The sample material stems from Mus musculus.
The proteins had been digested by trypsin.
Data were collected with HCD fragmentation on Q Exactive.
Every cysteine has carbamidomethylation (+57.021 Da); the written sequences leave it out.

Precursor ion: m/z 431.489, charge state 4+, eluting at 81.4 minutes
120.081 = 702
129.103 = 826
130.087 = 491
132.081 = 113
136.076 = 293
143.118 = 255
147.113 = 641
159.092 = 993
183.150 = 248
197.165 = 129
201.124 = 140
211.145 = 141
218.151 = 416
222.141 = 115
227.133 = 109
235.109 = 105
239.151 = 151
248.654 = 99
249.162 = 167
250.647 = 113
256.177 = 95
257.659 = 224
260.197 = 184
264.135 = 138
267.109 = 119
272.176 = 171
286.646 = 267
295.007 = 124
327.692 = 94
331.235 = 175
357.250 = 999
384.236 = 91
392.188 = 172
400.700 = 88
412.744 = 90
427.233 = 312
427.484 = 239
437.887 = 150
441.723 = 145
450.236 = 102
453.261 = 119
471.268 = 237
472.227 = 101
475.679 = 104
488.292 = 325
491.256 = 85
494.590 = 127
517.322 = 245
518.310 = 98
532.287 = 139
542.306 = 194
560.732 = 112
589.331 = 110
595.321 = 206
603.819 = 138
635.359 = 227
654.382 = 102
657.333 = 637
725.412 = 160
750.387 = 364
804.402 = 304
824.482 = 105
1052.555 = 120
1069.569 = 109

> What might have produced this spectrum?
1) KLYEHEVVAHWIAK 99%

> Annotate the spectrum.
{"Imm-W": 159.092, "y1-H2O": 129.103, "y1": 147.113, "y1-NH3": 130.087, "y2": 218.151, "precursor-NH3^4+": 427.233, "Imm-Y": 136.076, "precursor-NH3^4+ isotope": 427.484, "y3": 331.235, "b6-NH3^2+": 392.188, "y6": 725.412, "b7-NH3^2+": 441.723, "y2-NH3": 201.124, "y13^3+": 532.287, "b10^2+": 603.819, "y12^3+": 494.590, "y4-NH3^2+": 250.647, "b9": 1069.569, "y7": 824.482, "b7^2+": 450.236, "y5^2+": 327.692, "y7^2+": 412.744, "b6^2+": 400.700, "b8-NH3^2+": 491.256}